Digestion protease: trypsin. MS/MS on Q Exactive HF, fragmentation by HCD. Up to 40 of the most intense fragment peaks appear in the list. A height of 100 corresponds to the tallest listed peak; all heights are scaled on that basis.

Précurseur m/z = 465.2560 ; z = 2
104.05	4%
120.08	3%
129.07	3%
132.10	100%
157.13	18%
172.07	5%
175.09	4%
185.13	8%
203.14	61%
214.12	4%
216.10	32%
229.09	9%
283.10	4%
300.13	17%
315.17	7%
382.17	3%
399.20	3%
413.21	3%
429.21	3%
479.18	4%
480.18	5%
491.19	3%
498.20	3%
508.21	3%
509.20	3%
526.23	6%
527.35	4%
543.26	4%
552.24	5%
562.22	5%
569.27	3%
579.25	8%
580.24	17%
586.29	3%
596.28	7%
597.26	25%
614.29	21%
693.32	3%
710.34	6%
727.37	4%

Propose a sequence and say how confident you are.
TNVNGGAIAL
Confidence: secure
Not ruled out: nothing close

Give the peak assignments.
129.07: internal-GA
132.10: y1
172.07: internal-NG
185.13: y2-H2O
203.14: y2
214.12: internal-NV
216.10: b2
229.09: internal-NGG
300.13: internal-NGGA
315.17: b3
429.21: b4
526.23: b6-NH3
543.26: b6
586.29: a7
596.28: b7-H2O
597.26: b7-NH3
614.29: b7
710.34: b8-NH3
727.37: b8

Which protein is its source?
3-ketoacyl-CoA thiolase, mitochondrial (ACAA2, P42765), residues 341 to 350.

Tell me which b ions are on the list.
b2, b3, b4, b6, b7 and b8.